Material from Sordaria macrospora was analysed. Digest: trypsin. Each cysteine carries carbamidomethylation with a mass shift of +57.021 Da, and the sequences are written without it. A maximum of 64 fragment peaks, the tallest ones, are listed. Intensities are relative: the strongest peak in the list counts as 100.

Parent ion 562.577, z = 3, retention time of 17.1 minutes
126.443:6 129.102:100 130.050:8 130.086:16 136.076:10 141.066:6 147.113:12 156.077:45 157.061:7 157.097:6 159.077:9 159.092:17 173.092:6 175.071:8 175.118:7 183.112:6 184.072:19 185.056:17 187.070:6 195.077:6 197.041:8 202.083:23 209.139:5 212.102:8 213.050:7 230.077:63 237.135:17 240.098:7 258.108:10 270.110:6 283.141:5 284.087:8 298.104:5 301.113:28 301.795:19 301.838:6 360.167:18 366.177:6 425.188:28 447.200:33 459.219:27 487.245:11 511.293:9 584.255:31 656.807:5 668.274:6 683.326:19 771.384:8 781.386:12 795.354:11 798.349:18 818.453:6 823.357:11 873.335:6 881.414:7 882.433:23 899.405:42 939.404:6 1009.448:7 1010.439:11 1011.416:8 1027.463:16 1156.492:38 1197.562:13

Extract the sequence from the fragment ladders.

Converting the precursor at m/z 562.577 (3+) to neutral mass gives 1684.709 Da.

y ions in order from the C-terminus, measured from water plus a proton (19.018):
y1 156.077: +137.059 = H
y3 360.167: +204.090 = a mass that would fit F + G
y4 447.200: +87.033 = S
y5 584.255: +137.055 = H
y6 683.326: +99.071 = V
y7 798.349: +115.023 = D
y8 899.405: +101.056 = T
y9 1027.463: +128.058 = Q
y10 1156.492: +129.029 = E
What remains between the final y ion and the whole peptide (MH+)? 529.22 = an unresolved gap

Series: b; read from: N-terminus; start: a proton (1.007):
b2 230.077: +229.070 = a mass that would fit D + N
b3 301.113: +71.036 = A

Across the two ladders, b 301.113 to the complement of y 1156.492: 229.12 = a mass that would fit Q + T

These singly charged ions give only part of the sequence: [229.070]A[229.12]EQTDVHS[204.090]H.

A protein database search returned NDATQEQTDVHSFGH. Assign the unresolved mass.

- ND: calculated 229.070, observed 229.070
- TQ: calculated 229.106, observed 229.12
- FG: calculated 204.090, observed 204.090
The whole peptide comes to 1684.708 Da, against 1684.709 measured.

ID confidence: 99%
Ions assigned: y1 (156.08), internal DA-CO (159.08), internal AT (173.09), internal DA (187.07), a2 (202.08), internal VH-CO (209.14), b2-NH3 (213.05), b2 (230.08), internal VH (237.14), internal QE-H2O (240.10), internal QE (258.11), b3-NH3 (284.09), b3 (301.11), y3 (360.17), y4 (447.20), y5 (584.26), y6 (683.33), y7 (798.35), y8 (899.41), y9-H2O (1009.45), y9-NH3 (1010.44), y9 (1027.46), y10 (1156.49)